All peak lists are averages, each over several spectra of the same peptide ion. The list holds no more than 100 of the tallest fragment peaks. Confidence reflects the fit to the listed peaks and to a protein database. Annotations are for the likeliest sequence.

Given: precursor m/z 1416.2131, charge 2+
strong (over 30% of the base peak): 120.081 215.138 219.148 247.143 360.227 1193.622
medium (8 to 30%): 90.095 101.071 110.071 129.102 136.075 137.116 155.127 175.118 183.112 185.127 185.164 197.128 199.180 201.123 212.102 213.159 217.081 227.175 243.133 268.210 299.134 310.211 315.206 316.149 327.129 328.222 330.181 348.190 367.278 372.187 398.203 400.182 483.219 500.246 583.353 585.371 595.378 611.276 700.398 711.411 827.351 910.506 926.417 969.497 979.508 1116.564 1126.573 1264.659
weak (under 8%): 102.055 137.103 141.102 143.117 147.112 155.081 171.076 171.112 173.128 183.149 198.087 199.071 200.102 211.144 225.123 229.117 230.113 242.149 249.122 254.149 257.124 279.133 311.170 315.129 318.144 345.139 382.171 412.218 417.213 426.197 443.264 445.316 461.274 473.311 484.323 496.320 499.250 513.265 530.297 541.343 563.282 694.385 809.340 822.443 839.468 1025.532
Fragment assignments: 155.127 = y_1 +K(+8.01), 268.210 = y_2 +L, 367.278 = y_3 +V, 496.320 = y_4 +E, 583.353 = y_5 +S, 711.411 = y_6 +Q, 839.468 = y_7 +Q, 910.506 = y_8 +A, 1025.532 = y_9 +D, 1193.622 = y_11 +PA, 1264.659 = y_12 +A, 247.143 = b_2 +FV, 360.227 = b_3 +L, 473.311 = b_4 +L, 137.116 = y_1-H2O, 694.385 = y_6-NH3, 822.443 = y_7-NH3, 700.398 = b_7-H2O, 219.148 = a_2, 445.316 = a_4, 212.102 = internal-GAT-H2O, 230.113 = internal-GAT, 310.211 = internal-LLT-H2O, 315.129 = internal-DAQ, 316.149 = internal-SEV, 327.129 = internal-QSE-H2O, 328.222 = internal-LLT, 345.139 = internal-QSE, 483.219 = internal-PADAQ, 611.276 = internal-PADAQQ, 101.071 = Q immonium, 102.055 = E immonium, 120.081 = F immonium, 136.075 = Y immonium
First choice: FVLLTSGATVADYNDAPADAQQSEVLK(+8.01)
ID confidence: very high
Lower-ranked matches: none close
Modified residues: a heavy SILAC label on K27; Elemental formula: C118[13C]6H195N29[15N]2O44; Explained intensity: 50%; Bond coverage: 14 of 26; Source protein: Isoleucine--tRNA ligase (ileS, P00956); Protein positions: 861-887; Protein's organism: Escherichia coli

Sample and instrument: Sample from Escherichia coli. The technique used to fragment the peptides was HCD.